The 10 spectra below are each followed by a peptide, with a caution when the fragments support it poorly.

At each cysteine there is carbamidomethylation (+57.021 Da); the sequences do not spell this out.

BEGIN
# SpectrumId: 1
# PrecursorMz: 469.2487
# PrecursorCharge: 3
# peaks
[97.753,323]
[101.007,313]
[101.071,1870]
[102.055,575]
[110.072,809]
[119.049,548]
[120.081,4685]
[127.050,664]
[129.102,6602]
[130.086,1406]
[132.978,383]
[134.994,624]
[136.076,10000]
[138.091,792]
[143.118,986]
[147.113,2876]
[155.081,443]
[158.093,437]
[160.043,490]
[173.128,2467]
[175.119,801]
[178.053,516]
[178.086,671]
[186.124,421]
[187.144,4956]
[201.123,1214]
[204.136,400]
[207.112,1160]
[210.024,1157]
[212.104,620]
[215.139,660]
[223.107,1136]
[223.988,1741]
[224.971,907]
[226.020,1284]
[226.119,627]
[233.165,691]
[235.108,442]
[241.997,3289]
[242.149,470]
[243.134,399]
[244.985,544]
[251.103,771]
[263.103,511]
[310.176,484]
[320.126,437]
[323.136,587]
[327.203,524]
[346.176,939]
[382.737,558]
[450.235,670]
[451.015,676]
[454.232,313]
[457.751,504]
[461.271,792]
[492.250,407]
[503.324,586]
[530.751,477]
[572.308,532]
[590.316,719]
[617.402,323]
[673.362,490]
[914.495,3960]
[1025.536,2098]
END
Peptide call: YSIQPNLEEGKK
Posterior probability: 0.90
Mods: none
Precursor mass error: -0.4 ppm
Intensity explained: 42%
Assignments: y1 = 147.113 | y4 = 461.271 | y5 = 590.316 | y8 = 914.495 | y8++ = 457.751 | b2 = 251.103 | b4 = 492.250 | y1-H2O = 129.102 | y1-NH3 = 130.086 | y5-H2O = 572.308 | b3-H2O = 346.176 | a2 = 223.107 | internal PNLE = 454.232 | imm(Q) = 101.071 | imm(E) = 102.055 | imm(Y) = 136.076

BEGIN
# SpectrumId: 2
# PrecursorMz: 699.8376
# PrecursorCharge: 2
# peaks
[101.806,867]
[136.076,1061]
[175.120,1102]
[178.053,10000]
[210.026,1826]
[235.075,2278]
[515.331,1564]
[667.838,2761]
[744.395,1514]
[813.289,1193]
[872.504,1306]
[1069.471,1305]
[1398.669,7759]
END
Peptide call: SM[+15.9949]YEKNDAGVIR
Posterior probability: 0.90
Mods: oxidation on M2
Precursor mass error: -0.2 ppm
Intensity explained: 56%
Source protein: Predicted pyrophosphatase or phosphodiesterase, AlkP superfamily (SAMN05444388_102662, A0A1M5JRF8)
Organism: Flavobacterium johnsoniae
Assignments: y1 = 175.120 | y5 = 515.331 | y7 = 744.395 | y8 = 872.504 | b2 = 235.075 | p-CH4SO++ = 667.838 | p = 1398.669 | imm(Y) = 136.076

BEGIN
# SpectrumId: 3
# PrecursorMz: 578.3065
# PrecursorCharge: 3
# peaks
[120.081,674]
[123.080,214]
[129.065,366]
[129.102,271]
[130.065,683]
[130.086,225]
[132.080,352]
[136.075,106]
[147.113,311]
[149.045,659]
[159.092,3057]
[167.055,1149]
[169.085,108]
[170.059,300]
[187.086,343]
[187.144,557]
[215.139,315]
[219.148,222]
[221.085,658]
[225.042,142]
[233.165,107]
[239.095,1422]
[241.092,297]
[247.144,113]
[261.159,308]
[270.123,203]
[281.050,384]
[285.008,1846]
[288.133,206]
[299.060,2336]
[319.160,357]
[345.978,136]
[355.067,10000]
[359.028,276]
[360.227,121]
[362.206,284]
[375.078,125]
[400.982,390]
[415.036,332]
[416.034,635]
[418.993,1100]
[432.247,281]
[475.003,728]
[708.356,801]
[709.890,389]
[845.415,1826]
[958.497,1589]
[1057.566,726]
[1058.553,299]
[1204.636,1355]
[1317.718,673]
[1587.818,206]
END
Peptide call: GAWTLFVLHEFIGDK
Posterior probability: 0.99
Mods: none
Precursor mass error: -0.4 ppm
Intensity explained: 33%
Source protein: Aminopeptidase N (Fjoh_2928, A5FFR3)
Organism: Flavobacterium johnsoniae
Assignments: y1 = 147.113 | y3 = 319.160 | y4 = 432.247 | y6 = 708.356 | y7 = 845.415 | y8 = 958.497 | y9 = 1057.566 | y10 = 1204.636 | y11 = 1317.718 | y12++ = 709.890 | b2 = 129.065 | y1-H2O = 129.102 | y1-NH3 = 130.086 | y13-NH3 = 1587.818 | internal LFV = 360.227 | internal TLF = 362.206 | imm(F) = 120.081 | imm(W) = 159.092

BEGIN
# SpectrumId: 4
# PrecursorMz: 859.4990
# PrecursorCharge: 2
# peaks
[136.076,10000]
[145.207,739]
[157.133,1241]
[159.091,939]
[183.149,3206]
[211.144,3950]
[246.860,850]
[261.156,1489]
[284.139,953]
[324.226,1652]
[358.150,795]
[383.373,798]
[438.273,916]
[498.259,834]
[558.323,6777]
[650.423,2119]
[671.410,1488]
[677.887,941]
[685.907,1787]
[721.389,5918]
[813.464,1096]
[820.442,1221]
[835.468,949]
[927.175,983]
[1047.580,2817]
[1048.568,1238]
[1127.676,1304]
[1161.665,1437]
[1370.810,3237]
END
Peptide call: ALYPLLNLVYPSINK
Posterior probability: 0.90
Mods: none
Precursor mass error: +1.2 ppm
Intensity explained: 78%
Source protein: Alpha-1,2-mannosidase, putative (SAMN05444388_12123, A0A1M5VYE6)
Organism: Flavobacterium johnsoniae
Assignments: y2 = 261.156 | y6 = 721.389 | y7 = 820.442 | y9 = 1047.580 | y12 = 1370.810 | y12++ = 685.907 | b5 = 558.323 | b6 = 671.410 | a2 = 157.133 | internal PL-CO = 183.149 | internal PL = 211.144 | internal PLL = 324.226 | internal PLLN = 438.273 | internal PLLNLV = 650.423 | imm(Y) = 136.076

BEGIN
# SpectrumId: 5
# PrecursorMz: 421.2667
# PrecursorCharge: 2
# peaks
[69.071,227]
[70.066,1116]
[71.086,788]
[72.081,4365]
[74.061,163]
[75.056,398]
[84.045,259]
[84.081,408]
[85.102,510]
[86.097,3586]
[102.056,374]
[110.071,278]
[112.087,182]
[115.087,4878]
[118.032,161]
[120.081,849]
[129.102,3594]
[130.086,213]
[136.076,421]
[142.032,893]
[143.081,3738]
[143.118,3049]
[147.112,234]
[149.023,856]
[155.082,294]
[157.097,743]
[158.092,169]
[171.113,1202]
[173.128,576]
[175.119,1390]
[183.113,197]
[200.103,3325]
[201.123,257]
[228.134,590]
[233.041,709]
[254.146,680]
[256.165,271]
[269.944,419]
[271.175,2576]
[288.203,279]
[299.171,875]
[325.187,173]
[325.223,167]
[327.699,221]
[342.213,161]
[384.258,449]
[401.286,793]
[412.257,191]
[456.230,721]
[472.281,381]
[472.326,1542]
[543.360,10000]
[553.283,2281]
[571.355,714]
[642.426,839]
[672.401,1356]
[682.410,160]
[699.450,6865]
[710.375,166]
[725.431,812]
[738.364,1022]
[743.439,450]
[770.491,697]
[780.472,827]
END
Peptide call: AAKAPAKGK
Posterior probability: 0.98
Mods: none
Precursor mass error: +0.8 ppm
Intensity explained: 34%
Source protein: Large ribosomal subunit protein bL25 (rplY, A5FKV4)
Organism: Flavobacterium johnsoniae
Assignments: y1 = 147.112 | y6 = 571.355 | y7 = 699.450 | y8 = 770.491 | b2 = 143.081 | b3 = 271.175 | b4 = 342.213 | y1-H2O = 129.102 | y1-NH3 = 130.086 | b3-NH3 = 254.146 | b4-NH3 = 325.187 | a2 = 115.087 | p-H2O++ = 412.257 | imm(P) = 70.066 | imm(K-NH3) = 84.081

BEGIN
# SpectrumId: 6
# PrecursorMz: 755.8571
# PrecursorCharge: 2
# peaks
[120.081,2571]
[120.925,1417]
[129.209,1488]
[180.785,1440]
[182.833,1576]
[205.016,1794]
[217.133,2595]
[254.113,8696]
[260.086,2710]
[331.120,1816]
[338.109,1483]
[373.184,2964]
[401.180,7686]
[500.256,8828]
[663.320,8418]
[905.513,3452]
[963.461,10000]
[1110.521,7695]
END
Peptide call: DREGEWKYYHK
Posterior probability: 0.60
Assignments: y8 = 1110.521 | b3 = 401.180 | a3 = 373.184

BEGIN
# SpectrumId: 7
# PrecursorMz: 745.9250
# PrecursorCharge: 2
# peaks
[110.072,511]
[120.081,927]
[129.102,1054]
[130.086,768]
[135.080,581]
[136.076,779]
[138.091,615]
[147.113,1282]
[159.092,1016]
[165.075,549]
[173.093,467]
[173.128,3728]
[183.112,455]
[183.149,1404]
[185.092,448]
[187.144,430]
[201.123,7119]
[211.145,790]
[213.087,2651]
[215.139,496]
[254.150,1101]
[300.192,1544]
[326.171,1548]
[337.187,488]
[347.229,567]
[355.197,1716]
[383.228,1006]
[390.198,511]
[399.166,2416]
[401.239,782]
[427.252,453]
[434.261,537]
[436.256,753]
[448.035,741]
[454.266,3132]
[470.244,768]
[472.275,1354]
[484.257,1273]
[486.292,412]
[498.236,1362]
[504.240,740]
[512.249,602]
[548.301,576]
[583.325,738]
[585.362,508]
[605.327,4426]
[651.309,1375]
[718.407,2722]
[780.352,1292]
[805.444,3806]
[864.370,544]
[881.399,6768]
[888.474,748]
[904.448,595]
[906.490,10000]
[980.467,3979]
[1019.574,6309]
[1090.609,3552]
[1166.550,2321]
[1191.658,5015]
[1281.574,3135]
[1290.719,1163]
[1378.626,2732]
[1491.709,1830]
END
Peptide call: SLVTAITSIGNSSLK
Posterior probability: 0.99
Mods: none
Precursor mass error: +0.2 ppm
Intensity explained: 56%
Source protein: Adhesin domain-containing protein (Fjoh_2750, A5FGA4)
Organism: Flavobacterium johnsoniae
Assignments: y1 = 147.113 | y3 = 347.229 | y4 = 434.261 | y5 = 548.301 | y6 = 605.327 | y7 = 718.407 | y8 = 805.444 | y9 = 906.490 | y10 = 1019.574 | y11 = 1090.609 | y12 = 1191.658 | y13 = 1290.719 | b2 = 201.123 | b3 = 300.192 | b4 = 401.239 | b5 = 472.275 | b6 = 585.362 | y1-H2O = 129.102 | y1-NH3 = 130.086 | y9-H2O = 888.474 | b2-H2O = 183.112 | b4-H2O = 383.228 | b5-H2O = 454.266 | a2 = 173.128 | internal TA = 173.093 | internal IT-CO = 187.144 | internal IT = 215.139

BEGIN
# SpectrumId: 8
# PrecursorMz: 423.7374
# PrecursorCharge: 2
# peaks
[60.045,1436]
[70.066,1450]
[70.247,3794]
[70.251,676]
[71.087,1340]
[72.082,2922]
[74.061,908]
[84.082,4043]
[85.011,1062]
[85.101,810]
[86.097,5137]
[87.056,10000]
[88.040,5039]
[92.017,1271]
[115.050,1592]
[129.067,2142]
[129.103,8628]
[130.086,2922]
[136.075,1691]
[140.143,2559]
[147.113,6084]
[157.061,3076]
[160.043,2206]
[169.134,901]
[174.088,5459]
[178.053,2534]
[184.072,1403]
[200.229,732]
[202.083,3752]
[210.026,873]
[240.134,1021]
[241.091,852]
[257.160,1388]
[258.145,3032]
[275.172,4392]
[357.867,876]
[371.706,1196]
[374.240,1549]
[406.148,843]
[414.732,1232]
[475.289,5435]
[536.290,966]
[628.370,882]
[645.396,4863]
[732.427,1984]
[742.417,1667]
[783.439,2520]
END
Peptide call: NSGLTVQK
Posterior probability: 0.99
Mods: none
Precursor mass error: -0.5 ppm
Intensity explained: 65%
Source protein: Endonuclease/Exonuclease/phosphatase family protein (SAMN05444388_101368, A0A1M5GDV7)
Organism: Flavobacterium johnsoniae
Assignments: y1 = 147.113 | y2 = 275.172 | y3 = 374.240 | y4 = 475.289 | y6 = 645.396 | y7 = 732.427 | b2 = 202.083 | y1-H2O = 129.103 | y1-NH3 = 130.086 | y2-H2O = 257.160 | y2-NH3 = 258.145 | y6-NH3 = 628.370 | b2-H2O = 184.072 | b3-H2O = 241.091 | a1 = 87.056 | a2 = 174.088 | p-H2O++ = 414.732 | imm(S) = 60.045 | imm(V) = 72.082 | imm(T) = 74.061 | imm(K-NH3) = 84.082 | imm(L/I) = 86.097

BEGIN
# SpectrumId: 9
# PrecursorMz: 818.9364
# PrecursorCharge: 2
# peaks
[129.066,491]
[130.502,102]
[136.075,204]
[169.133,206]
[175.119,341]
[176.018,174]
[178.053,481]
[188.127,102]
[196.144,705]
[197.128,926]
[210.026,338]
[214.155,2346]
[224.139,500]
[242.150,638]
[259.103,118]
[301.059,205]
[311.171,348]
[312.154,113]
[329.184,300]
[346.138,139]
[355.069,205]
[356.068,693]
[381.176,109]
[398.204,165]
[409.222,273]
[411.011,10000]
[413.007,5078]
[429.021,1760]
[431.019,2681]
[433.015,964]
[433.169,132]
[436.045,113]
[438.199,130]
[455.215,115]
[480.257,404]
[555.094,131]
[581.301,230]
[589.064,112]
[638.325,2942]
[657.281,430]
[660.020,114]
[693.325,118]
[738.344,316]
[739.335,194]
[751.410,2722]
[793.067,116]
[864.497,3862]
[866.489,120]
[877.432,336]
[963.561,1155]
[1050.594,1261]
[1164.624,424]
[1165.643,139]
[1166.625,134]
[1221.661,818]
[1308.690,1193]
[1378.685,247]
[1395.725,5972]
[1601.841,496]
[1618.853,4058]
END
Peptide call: QISSGNSVIIGTAYAR
Posterior probability: 0.99
Mods: none
Precursor mass error: +0.1 ppm
Intensity explained: 45%
Source protein: Carboxypeptidase regulatory-like domain-containing protein (SAMN05444388_104406, A0A1M5N398)
Organism: Flavobacterium johnsoniae
Assignments: y1 = 175.119 | y3 = 409.222 | y4 = 480.257 | y5 = 581.301 | y6 = 638.325 | y7 = 751.410 | y8 = 864.497 | y9 = 963.561 | y10 = 1050.594 | y12 = 1221.661 | y13 = 1308.690 | y14 = 1395.725 | b2 = 242.150 | b3 = 329.184 | y14-NH3 = 1378.685 | b2-H2O = 224.139 | b3-H2O = 311.171 | b3-NH3 = 312.154 | b4-H2O = 398.204 | b7-NH3 = 657.281 | a2 = 214.155 | internal SGN = 259.103 | internal SSGN = 346.138 | imm(Y) = 136.075

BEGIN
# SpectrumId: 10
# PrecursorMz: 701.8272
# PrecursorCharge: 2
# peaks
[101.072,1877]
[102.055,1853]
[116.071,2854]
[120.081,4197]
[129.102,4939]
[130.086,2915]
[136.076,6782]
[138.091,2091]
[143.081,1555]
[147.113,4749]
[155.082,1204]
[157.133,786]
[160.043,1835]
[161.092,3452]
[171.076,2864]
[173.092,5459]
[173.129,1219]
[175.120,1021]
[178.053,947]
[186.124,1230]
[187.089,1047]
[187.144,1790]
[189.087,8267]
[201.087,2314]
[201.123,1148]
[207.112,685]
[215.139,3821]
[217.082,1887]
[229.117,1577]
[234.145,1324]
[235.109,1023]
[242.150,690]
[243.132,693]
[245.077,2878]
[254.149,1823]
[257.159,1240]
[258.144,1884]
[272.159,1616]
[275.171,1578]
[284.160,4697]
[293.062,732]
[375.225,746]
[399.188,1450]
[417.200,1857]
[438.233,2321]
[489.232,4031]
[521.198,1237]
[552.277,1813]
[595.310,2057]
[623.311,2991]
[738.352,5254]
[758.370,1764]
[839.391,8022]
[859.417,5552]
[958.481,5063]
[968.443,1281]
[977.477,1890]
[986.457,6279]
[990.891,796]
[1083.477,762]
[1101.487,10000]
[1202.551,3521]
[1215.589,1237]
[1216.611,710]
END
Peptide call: STLDFTDANYQK
Posterior probability: 0.60
Other possibilities: STIDFTDANYQK (0.40)
These differ only by I and L, which have the same mass.
Assignments (first sequence): y1 = 147.113 | y2 = 275.171 | y3 = 438.233 | y4 = 552.277 | y5 = 623.311 | y6 = 738.352 | y7 = 839.391 | y8 = 986.457 | y9 = 1101.487 | b2 = 189.087 | b4 = 417.200 | y1-H2O = 129.102 | y1-NH3 = 130.086 | y2-H2O = 257.159 | y2-NH3 = 258.144 | y8-H2O = 968.443 | y9-H2O = 1083.477 | b2-H2O = 171.076 | b3-H2O = 284.160 | b4-H2O = 399.188 | a2 = 161.092 | internal TL-CO = 187.144 | internal LD-CO = 201.123 | internal TL = 215.139 | internal TD = 217.082 | internal LD = 229.117 | imm(Q) = 101.072 | imm(F) = 120.081 | imm(Y) = 136.076

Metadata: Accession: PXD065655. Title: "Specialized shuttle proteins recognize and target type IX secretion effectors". The sample comes from Flavobacterium johnsoniae. Peptides were produced with trypsin as the protease. The experiment used Q Exactive Plus as its mass spectrometer. Processing: isotope clusters collapsed and converted to charge 1; other peaks left as measured.